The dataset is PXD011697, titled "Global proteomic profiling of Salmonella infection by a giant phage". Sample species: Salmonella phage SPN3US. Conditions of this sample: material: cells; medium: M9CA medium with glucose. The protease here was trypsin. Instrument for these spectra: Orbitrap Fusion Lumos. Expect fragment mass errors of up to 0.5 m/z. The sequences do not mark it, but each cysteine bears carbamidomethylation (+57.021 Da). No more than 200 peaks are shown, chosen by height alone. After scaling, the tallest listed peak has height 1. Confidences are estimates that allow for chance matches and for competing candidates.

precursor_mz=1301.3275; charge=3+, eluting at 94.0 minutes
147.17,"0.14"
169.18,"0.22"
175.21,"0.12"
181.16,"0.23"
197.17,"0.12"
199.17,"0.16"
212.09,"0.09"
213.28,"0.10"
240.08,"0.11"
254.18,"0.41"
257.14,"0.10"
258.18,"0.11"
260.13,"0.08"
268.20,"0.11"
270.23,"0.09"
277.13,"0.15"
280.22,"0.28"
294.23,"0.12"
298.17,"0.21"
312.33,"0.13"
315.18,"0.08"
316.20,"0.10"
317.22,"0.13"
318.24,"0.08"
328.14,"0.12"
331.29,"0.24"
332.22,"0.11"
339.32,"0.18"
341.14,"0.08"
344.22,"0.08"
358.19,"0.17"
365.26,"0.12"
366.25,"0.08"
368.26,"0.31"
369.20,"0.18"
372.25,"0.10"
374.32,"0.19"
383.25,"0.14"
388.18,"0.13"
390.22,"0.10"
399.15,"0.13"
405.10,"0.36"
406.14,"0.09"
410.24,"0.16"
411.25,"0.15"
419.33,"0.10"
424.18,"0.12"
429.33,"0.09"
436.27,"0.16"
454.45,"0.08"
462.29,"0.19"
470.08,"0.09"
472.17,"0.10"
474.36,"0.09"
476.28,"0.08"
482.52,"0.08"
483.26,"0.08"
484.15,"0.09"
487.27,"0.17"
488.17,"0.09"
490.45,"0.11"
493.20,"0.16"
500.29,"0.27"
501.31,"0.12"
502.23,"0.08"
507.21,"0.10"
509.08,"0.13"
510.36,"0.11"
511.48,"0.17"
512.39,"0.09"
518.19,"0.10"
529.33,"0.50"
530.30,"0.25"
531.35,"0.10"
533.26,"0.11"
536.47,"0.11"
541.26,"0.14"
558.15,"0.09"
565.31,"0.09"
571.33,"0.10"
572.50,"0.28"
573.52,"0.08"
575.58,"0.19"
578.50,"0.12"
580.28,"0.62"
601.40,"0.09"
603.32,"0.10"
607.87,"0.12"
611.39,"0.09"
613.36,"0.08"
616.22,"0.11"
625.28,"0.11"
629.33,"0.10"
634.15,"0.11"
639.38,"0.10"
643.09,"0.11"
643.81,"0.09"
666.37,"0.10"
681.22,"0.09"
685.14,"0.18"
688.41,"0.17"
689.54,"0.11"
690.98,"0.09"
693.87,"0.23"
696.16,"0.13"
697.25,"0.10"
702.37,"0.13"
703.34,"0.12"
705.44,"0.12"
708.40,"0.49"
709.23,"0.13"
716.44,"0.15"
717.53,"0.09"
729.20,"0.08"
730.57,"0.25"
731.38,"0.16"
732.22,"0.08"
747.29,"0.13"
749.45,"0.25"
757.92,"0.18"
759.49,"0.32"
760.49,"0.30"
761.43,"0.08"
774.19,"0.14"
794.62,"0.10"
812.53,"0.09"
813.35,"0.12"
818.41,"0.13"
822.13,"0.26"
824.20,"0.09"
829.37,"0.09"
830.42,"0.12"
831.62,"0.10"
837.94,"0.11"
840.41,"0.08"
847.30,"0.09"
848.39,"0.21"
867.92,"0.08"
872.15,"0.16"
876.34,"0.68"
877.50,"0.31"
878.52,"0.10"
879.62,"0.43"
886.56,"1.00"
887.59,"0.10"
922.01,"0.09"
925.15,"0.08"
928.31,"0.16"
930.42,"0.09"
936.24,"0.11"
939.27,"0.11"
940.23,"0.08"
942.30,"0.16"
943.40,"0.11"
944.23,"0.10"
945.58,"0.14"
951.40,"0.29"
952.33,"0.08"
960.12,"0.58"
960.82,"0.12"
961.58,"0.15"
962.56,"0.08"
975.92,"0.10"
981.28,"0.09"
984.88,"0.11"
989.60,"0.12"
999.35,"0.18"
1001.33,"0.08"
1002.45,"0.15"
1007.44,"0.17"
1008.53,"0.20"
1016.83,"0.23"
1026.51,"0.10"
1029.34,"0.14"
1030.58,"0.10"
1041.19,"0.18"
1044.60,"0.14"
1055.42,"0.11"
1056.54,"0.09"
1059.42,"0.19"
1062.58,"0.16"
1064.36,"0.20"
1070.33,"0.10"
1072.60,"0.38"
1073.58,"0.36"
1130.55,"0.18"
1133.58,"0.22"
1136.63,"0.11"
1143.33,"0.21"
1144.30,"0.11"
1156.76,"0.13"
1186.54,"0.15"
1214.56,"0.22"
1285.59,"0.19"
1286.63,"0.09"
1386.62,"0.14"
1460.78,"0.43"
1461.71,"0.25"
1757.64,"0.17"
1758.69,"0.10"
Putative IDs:
#1 RPNPDQPAPVAAATQQEM(+15.99)ILPTVPDDATSDAIIMAIK (0.99)
Modifications: oxidation on M18; Precursor error: +0.1 ppm; Taxon: Salmonella phage; Precursor neutral mass: 3900.961 Da
Explained peaks:
y1	147.17
b2	254.18
y2	260.13
y3	331.29
b3	368.26
y4	462.29
b11^2+	572.50
b5	580.28
y6	688.41
b6	708.40
b6 isotope	709.23
y7	759.49
b8	876.34
b8 isotope	877.50
y17^2+	879.62
b17^2+	886.56
y18^2+	936.24
b18^2+	960.12
y9	961.58
y9 isotope	962.56
y10-18 or a10	1044.60
y10	1062.58
b10	1072.60
y11	1133.58
y14	1460.78
y14 isotope	1461.71